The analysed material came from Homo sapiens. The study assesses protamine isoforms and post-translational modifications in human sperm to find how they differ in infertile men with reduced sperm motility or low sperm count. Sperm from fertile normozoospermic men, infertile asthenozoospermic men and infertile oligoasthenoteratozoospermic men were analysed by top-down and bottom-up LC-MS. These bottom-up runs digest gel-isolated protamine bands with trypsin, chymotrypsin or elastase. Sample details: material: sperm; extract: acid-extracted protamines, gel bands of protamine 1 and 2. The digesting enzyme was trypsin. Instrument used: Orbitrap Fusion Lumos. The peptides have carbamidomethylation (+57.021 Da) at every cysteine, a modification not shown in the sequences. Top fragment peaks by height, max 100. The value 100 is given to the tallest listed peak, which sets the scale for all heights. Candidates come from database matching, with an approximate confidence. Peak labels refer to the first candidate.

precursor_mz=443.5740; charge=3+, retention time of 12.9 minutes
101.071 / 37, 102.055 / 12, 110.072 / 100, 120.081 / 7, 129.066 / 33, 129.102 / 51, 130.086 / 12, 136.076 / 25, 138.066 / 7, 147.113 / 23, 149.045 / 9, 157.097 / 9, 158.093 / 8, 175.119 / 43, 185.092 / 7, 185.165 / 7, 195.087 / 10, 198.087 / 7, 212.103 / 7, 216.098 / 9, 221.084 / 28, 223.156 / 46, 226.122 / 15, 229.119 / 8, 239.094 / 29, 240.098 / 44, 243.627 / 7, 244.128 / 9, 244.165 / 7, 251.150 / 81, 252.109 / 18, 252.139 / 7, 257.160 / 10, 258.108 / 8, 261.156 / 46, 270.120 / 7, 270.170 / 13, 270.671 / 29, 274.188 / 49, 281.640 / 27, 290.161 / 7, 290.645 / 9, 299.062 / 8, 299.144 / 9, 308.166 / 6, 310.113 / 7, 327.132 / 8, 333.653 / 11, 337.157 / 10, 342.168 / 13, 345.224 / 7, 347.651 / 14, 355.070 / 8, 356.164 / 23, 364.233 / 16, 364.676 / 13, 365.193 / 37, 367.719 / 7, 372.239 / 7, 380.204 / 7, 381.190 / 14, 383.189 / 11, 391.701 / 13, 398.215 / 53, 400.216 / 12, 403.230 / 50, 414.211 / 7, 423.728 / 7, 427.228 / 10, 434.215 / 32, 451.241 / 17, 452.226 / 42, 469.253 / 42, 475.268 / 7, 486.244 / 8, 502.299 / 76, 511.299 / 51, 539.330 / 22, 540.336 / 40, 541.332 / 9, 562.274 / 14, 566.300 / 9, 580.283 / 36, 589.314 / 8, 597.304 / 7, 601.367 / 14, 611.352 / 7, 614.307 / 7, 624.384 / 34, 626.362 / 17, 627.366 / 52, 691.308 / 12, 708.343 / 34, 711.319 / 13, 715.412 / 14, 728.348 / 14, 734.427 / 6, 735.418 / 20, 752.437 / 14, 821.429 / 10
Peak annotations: 175.119: y1, 274.188: y2, 403.230: y3, 502.299: y4, 601.367: y5, 715.412: y6, 486.244: b4, 243.627: b4++, 614.307: b5, 728.348: b6, 364.676: b6++, 414.211: b7++, 158.093: y1-NH3, 257.160: y2-NH3, 299.144: b5-NH3++, 711.319: b6-NH3, 356.164: b6-NH3++, 101.071: Imm-Q, 102.055: Imm-E, 110.072: Imm-H, 136.076: Imm-Y
Best match: KGHYQNVVEVR
Estimated probability: 0.99
Also possible: none
PTMs: none
Chemical formula: C58H93N19O17
Share of listed intensity explained: 27%
Bonds covered: 7 of 10
Observed mass: 1327.700 Da
Termini: one end was not made by the enzyme
Residues the ladder does not order: K1-Y4